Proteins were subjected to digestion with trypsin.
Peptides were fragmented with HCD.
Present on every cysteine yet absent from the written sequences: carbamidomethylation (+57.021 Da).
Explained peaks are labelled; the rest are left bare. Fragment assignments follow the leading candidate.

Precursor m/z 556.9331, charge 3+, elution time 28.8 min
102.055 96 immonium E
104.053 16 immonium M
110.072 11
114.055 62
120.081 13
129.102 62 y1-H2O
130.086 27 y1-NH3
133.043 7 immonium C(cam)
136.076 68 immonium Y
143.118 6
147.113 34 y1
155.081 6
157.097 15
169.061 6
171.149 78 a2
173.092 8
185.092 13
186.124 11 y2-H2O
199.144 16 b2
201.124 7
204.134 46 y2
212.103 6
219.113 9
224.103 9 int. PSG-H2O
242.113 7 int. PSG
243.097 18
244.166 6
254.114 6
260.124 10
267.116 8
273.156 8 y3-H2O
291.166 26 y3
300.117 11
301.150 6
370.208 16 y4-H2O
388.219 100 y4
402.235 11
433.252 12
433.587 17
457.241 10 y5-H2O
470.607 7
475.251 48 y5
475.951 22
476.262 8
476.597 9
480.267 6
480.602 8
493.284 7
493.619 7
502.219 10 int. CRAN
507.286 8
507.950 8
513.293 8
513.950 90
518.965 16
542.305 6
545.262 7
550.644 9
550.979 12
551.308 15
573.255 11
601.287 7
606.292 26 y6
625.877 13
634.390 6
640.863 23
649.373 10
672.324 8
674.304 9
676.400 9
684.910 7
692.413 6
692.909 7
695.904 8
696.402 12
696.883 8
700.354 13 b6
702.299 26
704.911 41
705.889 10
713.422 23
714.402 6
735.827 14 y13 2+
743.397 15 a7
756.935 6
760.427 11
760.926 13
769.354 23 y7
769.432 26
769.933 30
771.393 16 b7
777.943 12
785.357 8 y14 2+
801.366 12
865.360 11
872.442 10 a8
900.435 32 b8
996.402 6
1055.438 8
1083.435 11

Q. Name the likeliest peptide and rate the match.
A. VVCRANAEYMSPSGK, near certain, 99%

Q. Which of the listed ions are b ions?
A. b2, b6, b7 and b8.

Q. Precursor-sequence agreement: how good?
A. Error in ppm: +0.9 (calculated m/z 556.9326).

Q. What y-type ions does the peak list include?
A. y1, y2, y3, y4, y5, y6, y7, y13 and y14.

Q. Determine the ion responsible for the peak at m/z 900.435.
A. The ion b8 gives the peak at m/z 900.435; it corresponds to the first 8 residues (VVCRANAE), charge 1+.